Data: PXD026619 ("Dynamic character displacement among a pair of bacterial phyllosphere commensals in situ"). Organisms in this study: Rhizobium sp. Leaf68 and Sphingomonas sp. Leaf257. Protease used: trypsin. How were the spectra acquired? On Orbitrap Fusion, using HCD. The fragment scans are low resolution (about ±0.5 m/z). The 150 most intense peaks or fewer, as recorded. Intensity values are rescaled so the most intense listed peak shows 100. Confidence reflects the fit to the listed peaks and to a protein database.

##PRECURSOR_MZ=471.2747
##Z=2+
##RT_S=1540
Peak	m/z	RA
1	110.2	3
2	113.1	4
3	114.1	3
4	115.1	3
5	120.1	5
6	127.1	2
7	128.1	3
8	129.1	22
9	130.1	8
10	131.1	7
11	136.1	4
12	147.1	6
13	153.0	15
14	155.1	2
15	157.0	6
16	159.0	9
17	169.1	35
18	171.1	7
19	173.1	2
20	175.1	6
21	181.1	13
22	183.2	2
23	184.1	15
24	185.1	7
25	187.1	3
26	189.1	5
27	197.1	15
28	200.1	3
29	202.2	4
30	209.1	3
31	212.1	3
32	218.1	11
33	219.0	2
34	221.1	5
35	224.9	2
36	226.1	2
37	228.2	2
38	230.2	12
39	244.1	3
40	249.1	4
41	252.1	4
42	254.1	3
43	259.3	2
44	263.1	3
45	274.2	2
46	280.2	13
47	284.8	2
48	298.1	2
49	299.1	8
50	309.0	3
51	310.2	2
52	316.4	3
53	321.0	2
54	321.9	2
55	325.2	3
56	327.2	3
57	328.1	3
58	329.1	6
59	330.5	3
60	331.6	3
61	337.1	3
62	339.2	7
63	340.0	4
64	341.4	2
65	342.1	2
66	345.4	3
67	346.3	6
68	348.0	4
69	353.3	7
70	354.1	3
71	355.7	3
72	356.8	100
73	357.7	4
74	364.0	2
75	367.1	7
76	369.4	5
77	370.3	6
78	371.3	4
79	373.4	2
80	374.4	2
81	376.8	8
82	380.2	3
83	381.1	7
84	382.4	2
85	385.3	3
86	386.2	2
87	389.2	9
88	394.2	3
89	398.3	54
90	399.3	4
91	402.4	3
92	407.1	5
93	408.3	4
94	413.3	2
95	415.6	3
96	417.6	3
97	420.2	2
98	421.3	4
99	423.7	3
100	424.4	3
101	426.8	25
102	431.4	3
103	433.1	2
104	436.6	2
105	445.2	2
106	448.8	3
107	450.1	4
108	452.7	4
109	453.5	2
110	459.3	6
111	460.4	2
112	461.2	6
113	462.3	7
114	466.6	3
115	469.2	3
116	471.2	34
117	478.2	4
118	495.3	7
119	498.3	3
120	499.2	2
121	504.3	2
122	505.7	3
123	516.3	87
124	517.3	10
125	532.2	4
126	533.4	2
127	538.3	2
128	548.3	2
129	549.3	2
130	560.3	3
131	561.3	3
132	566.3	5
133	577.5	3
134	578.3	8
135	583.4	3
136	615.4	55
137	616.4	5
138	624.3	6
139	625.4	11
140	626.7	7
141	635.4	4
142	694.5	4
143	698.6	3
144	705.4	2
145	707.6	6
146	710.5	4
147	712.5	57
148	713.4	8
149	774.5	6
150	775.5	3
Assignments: {"147.1": "y1", "218.1": "y2", "346.3": "y3", "516.3": "y5", "615.4": "y6", "712.5": "y7", "356.8": "y7^2", "129.1": "b2", "230.2": "b3", "327.2": "b4", "426.8": "y9-18^2", "212.1": "b3-18", "578.3": "b7-18", "202.2": "a3", "299.1": "a4", "398.3": "y8-18^2 or a5", "517.3": "y5 M+1", "616.4": "y6 M+1", "713.4": "y7 M+1"}
Putative peptide: AGTPVGLQAK
Confidence: firm, 99%
PTMs: none; Theoretical neutral mass: 940.5342 Da; Error: +0.7 ppm